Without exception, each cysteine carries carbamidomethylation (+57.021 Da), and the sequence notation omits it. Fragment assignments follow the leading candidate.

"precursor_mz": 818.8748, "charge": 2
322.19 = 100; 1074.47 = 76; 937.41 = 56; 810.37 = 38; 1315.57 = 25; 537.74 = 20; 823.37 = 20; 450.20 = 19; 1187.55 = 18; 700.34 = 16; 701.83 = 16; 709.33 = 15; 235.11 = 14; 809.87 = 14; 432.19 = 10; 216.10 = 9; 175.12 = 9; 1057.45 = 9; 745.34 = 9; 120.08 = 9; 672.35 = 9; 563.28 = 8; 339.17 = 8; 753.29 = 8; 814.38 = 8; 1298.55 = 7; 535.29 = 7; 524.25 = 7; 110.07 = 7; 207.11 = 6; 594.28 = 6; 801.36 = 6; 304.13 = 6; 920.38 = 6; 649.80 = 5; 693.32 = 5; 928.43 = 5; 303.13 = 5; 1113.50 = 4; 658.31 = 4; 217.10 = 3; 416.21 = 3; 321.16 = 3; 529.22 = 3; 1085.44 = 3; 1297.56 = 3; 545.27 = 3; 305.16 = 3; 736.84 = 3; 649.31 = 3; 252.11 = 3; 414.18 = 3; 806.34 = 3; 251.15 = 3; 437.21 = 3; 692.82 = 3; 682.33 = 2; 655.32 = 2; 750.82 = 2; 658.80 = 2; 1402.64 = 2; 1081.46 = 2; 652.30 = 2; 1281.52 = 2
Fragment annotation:
175.12 y(1)
322.19 y(2)
437.21 y(3)
524.25 y(4)
652.30 y(5)
709.33 y(6)
823.37 y(7)
937.41 y(8)
1074.47 y(9)
537.74 y(9)^2
1187.55 y(10)
594.28 y(10)^2
658.31 y(11)^2
1402.64 y(12)
701.83 y(12)^2
745.34 y(13)^2
235.11 b(2)
450.20 b(4)
563.28 b(5)
700.34 b(6)
814.38 b(7)
928.43 b(8)
1113.50 b(10)
1315.57 b(12)
305.16 y(2)-17
806.34 y(7)-17
920.38 y(8)-17
1057.45 y(9)-17
529.22 y(9)-17^2
649.31 y(11)-18^2
649.80 y(11)-17^2
692.82 y(12)-18^2
693.32 y(12)-17^2
736.84 y(13)-17^2
217.10 b(2)-18
304.13 b(3)-18
432.19 b(4)-18
545.27 b(5)-18
682.33 b(6)-18
1297.56 b(12)-18
1298.55 b(12)-17
207.11 a(2)
535.29 a(5)
672.35 a(6)
809.87 prec-18^2
810.37 prec-17^2
216.10 internal SQ
251.15 internal IH
252.11 internal HN
303.13 internal SSQ
416.21 internal SSQI
110.07 imm. H
120.08 imm. F
Matches:
1. FSSQIHNNGQSDFR, confident, 99%
PTMs: none
Molecular formula: C69H101N23O24
Calculated mass: 1635.7390 Da
Mass error: -2.4 ppm
Share of listed intensity explained: 94%
Bond coverage: 13 of 13
Organism: Homo sapiens
Precursor neutral mass: 1635.735 Da

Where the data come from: Sample source (organism): Homo sapiens. Proteolysis: trypsin. Fragmentation type: HCD.